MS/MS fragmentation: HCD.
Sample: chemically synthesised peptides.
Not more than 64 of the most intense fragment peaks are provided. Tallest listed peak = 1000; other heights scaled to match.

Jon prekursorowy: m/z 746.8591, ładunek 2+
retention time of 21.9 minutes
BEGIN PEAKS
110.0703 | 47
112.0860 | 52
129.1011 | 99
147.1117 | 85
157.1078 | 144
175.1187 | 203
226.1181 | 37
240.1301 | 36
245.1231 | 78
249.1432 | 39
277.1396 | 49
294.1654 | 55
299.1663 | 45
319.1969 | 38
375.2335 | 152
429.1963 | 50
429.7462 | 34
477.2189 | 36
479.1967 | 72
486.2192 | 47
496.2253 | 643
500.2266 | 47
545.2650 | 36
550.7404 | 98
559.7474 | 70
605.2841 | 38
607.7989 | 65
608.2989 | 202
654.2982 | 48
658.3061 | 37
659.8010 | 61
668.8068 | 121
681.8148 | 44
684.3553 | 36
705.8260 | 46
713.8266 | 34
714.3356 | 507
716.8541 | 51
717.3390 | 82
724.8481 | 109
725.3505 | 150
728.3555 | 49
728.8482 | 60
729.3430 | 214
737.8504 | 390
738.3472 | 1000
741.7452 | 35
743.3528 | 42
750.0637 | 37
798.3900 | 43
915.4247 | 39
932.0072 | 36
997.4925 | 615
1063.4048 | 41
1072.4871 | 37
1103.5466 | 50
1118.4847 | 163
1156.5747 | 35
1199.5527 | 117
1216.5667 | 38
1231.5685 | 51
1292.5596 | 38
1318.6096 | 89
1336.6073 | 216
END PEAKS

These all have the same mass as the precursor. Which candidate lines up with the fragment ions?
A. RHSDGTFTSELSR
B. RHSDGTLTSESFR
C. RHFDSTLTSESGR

A. Number of matched b and y ions: 14 for A, 10 for B and 7 for C.

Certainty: very high, 99%
Peak labels:
immonium H	110.0703
immonium R-NH3	112.0860
y1-H2O	157.1078
y1	175.1187
y2-NH3	245.1231
b2-NH3	277.1396
b2	294.1654
y3	375.2335
b4-NH3	479.1967
b9-H2O 2+	486.2192
b4	496.2253
b10-H2O 2+	550.7404
b10 2+	559.7474
b6	654.2982
b12 2+	659.8010
y12 2+	668.8068
precursor-H2O 2+	737.8504
precursor-NH3 2+	738.3472
y9	997.4925
b10	1118.4847
y11	1199.5527
b11	1231.5685
b12	1318.6096
y12	1336.6073